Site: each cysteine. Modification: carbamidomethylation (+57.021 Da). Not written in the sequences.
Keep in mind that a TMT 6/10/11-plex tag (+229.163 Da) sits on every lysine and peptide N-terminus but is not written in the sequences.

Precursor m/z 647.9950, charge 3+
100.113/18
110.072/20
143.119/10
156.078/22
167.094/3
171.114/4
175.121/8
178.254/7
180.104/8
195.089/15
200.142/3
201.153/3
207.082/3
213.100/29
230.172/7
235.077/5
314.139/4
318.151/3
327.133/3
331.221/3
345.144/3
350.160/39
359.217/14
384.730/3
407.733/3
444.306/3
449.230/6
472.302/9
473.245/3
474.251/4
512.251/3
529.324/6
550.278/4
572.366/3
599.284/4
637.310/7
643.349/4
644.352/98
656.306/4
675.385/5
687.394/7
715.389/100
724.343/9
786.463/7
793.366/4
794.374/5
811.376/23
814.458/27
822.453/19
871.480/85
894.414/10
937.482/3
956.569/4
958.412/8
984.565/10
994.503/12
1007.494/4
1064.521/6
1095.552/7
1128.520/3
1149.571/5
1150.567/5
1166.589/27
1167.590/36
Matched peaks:
- imm. H, 110.072
- IG-CO internal, 143.119
- y1, 156.078
- IG internal, 171.114
- y2-H2O, 195.089
- M[Oxidation]S-CO internal, 207.082
- y2, 213.100
- whole tag, 230.172
- M[Oxidation]S internal, 235.077
- GLM[Oxidation] internal, 318.151
- a1, 331.221
- y3, 350.160
- b1, 359.217
- a2, 444.306
- y4, 449.230
- b2, 472.302
- b3, 529.324
- y5, 550.278
- y6, 637.310
- b4, 644.352
- a5, 687.394
- b5, 715.389
- y7, 724.343
- a6, 786.463
- y8-H2O, 793.366
- y8, 811.376
- b6, 814.458
- b7, 871.480
- y9-CH4SO, 894.414
- a8, 956.569
- y9, 958.412
- b8, 984.565
- y10-CH4SO, 1007.494
- y11-CH4SO, 1064.521
- y11, 1128.520
Leading candidate: EIGDAVGLM[Oxidation]SSSTVHGH [confident]
Formula: C78[13C]4H133N22[15N]O29S
Explained intensity: 74%
Bonds covered: 16 of 16
Source protein: LexA repressor (lexA, B8FWD3)
Precursor neutral mass: 1940.963 Da
Order taken from the database: none

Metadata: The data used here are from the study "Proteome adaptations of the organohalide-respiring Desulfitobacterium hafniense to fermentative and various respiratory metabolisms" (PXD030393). The biological material was derived from Desulfitobacterium hafniense DCB-2. Recorded for this sample: strain: DCB-2; material: cells; extract: OFF-Gel peptide fraction; fraction: 04. Proteins were subjected to digestion with trypsin. Note that the data were acquired on Orbitrap Fusion Lumos with HCD fragmentation.